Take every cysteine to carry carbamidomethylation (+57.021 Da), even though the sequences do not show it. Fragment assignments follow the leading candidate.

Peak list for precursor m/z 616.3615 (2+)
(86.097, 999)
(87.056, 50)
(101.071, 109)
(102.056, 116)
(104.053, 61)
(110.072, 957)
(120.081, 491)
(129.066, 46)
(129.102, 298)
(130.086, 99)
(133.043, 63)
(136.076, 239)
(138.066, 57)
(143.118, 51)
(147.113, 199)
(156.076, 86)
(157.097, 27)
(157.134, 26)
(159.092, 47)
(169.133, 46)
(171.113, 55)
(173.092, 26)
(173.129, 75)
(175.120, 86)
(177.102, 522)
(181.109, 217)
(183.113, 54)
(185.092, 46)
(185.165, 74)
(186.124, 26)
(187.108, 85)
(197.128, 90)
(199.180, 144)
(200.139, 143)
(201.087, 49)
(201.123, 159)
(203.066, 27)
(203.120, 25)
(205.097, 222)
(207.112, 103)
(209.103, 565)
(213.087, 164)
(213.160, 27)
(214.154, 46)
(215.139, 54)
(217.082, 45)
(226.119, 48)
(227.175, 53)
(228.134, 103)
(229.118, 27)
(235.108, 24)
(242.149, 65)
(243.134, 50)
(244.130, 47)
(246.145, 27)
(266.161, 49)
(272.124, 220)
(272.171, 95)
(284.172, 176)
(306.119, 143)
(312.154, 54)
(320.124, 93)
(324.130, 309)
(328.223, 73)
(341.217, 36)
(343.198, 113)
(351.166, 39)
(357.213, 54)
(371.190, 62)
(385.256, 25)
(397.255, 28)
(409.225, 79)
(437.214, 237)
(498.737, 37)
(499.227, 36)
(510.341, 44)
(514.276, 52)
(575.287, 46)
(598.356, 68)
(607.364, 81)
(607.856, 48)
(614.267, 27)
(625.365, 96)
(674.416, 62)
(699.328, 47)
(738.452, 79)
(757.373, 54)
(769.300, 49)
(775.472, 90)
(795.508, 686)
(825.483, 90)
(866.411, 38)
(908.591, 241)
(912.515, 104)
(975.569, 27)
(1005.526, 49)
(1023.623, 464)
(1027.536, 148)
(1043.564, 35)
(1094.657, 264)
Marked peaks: 86.097: immonium L/I | 110.072: immonium H | 173.129: internal-TV-CO | 175.120: y1 | 181.109: a2 | 183.113: internal-TV-H2O | 185.165: internal-VI-CO | 199.180: internal-II-CO | 201.123: internal-TV | 209.103: b2 | 213.160: internal-VI | 227.175: internal-II | 229.118: internal-DL | 272.171: y2 | 306.119: b3-H2O | 324.130: b3 | 341.217: y6-NH3^2+ | 385.256: y3 | 437.214: b4 | 795.508: y7 | 908.591: y8 | 1023.623: y9 | 1094.657: y10
Possible identities:
* HADLPTVIIPR [firm, 99%]
PTMs: none
Chemical formula: C56H94N16O15
Theoretical neutral mass: 1230.7085 Da
Explained intensity: 47%
Bond coverage: 7 of 10
From protein: UspA domain-containing protein (NEMVEDRAFT_v1g237410, A7SPH1)
Protein positions: 136-146
Species: Nematostella vectensis
Observed mass: 1230.708 Da
Termini: one end was not made by the enzyme

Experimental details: Organism: Nematostella vectensis. The digesting enzyme was trypsin. Instrument = Q Exactive. Fragments with a clear isotope pattern were recalculated as singly charged ions.